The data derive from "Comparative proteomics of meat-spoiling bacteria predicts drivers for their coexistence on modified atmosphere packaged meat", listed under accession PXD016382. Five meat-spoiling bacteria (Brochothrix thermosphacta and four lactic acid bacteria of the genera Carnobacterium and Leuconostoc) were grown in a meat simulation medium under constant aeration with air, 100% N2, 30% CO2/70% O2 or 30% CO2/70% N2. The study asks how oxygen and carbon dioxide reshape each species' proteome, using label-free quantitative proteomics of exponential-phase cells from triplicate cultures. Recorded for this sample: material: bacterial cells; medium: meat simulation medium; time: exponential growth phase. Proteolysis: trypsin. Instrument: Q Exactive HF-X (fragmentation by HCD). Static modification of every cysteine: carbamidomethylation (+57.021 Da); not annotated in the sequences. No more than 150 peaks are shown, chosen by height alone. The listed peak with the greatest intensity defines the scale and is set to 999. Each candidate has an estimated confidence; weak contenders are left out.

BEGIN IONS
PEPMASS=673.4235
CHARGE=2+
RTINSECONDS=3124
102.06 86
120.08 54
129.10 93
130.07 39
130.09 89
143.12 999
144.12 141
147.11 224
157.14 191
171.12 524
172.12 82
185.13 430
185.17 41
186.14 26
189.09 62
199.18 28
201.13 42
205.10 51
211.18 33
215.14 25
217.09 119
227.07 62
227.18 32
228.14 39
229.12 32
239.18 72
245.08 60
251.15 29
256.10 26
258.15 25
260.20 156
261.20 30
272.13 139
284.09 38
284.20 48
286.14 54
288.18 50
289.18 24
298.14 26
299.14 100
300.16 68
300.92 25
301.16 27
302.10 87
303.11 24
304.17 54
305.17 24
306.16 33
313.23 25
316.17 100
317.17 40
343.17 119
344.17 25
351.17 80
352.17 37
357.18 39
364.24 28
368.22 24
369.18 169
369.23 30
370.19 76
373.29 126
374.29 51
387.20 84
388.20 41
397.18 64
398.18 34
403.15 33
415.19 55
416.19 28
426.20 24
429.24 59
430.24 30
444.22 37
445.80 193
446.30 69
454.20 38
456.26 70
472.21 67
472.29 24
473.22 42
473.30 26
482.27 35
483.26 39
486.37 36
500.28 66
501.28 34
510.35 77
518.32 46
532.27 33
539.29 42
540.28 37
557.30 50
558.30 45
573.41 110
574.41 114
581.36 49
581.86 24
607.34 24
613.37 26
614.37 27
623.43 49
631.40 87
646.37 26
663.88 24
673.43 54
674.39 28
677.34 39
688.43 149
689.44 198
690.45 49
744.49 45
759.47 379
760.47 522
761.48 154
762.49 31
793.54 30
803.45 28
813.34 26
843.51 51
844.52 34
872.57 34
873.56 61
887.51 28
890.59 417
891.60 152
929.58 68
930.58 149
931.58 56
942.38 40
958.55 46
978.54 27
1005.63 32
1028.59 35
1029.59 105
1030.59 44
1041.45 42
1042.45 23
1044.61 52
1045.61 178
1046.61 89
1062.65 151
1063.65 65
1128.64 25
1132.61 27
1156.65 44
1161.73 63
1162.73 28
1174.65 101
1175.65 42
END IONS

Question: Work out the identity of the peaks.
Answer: 129.10 y1-H2O, 130.09 y1-NH3, 147.11 y1, 157.14 a2, 185.13 b2, 186.14 b2 iso1, 228.14 internal-AVG, 260.20 y2, 261.20 y2 iso1, 272.13 internal-VGD, 284.20 b3, 343.17 internal-AVGD, 344.17 internal-AVGD iso1, 364.24 internal-IIH, 369.18 internal-VGDP, 370.19 internal-VGDP iso1, 373.29 y3, 374.29 y3 iso1, 445.80 y8^2, 446.30 y8^2 iso1, 456.26 b5, 510.35 y4, 518.32 internal-PGIIH, 581.36 y11^2, 581.86 y11^2 iso1, 623.43 y5, 631.40 internal-PGIIHI, 673.43 parent^2, 793.54 y7, 873.56 y8-NH3, 890.59 y8, 891.60 y8 iso1, 1045.61 y10-NH3, 1046.61 y10-NH3 iso1, 1062.65 y10, 1063.65 y10 iso1

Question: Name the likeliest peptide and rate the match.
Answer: IAVGDPGIIHILK (confident, 99%)

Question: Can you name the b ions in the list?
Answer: b2, b3 and b5.